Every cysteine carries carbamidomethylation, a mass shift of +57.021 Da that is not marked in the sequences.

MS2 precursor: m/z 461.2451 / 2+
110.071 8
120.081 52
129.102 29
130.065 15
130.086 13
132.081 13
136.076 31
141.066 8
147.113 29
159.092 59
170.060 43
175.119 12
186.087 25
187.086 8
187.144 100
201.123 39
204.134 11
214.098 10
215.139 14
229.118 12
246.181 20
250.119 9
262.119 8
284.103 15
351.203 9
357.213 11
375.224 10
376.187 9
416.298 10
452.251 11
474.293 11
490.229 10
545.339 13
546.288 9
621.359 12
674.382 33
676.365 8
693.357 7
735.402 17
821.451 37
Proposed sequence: WNFVEVK [99%]
PTMs: none
Elemental formula: C45H64N10O11
Monoisotopic mass: 920.4756 Da
Error: +0.0 ppm
Share of listed intensity explained: 37%
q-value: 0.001
Neutral mass: 920.476 Da
Termini: one end was not made by the enzyme
Fragment annotation: 120.081 = immonium F, 129.102 = y1-H2O, 130.086 = y1-NH3, 147.113 = y1, 159.092 = immonium W, 246.181 = y2, 284.103 = b2-NH3, 357.213 = y3-H2O, 375.224 = y3, 376.187 = int FVE, 474.293 = y4, 490.229 = int NFVE, 621.359 = y5, 735.402 = y6

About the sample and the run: Digestion was done with trypsin. Spectra were recorded on Orbitrap Exploris 480 using HCD fragmentation.